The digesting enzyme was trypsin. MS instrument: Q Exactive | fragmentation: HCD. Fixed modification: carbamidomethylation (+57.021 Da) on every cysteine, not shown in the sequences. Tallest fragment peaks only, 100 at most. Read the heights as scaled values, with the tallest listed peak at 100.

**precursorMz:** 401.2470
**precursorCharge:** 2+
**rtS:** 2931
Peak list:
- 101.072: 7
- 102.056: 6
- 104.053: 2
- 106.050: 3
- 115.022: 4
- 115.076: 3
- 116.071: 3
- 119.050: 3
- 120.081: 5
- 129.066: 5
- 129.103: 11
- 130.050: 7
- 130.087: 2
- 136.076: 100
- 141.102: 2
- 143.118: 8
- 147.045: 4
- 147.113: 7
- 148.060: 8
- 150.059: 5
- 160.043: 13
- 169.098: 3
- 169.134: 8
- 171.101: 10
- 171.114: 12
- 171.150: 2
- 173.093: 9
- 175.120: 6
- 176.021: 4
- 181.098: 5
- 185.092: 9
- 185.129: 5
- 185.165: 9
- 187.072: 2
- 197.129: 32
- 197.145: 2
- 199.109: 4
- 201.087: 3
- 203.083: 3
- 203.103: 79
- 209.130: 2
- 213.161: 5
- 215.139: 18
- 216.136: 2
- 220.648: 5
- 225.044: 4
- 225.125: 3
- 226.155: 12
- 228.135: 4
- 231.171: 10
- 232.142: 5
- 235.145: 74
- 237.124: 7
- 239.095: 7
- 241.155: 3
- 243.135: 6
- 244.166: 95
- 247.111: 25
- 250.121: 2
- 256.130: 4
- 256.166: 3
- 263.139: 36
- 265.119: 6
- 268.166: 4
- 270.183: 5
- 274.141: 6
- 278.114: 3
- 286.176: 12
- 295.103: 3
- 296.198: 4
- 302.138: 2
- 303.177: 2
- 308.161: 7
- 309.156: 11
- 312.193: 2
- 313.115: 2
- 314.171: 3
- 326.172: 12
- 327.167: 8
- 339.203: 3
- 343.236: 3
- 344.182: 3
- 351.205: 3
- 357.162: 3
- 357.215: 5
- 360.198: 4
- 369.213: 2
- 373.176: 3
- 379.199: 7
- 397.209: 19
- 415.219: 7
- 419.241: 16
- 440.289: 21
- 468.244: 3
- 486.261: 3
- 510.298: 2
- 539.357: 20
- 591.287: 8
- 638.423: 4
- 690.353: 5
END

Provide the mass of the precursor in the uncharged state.
800.479 Da, i.e. (m/z − 1.00728) × 2.

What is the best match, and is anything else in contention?
YVVPVPK (firm, 99%)

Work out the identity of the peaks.
147.11 = y1, 244.17 = y2, 343.24 = y3, 440.29 = y4, 220.65 = y4(2+), 539.36 = y5, 270.18 = y5(2+), 638.42 = y6, 263.14 = b2, 129.10 = y1-H2O, 130.09 = y1-NH3, 226.16 = y2-H2O, 235.15 = a2, 296.20 = int. VVP, 136.08 = Imm-Y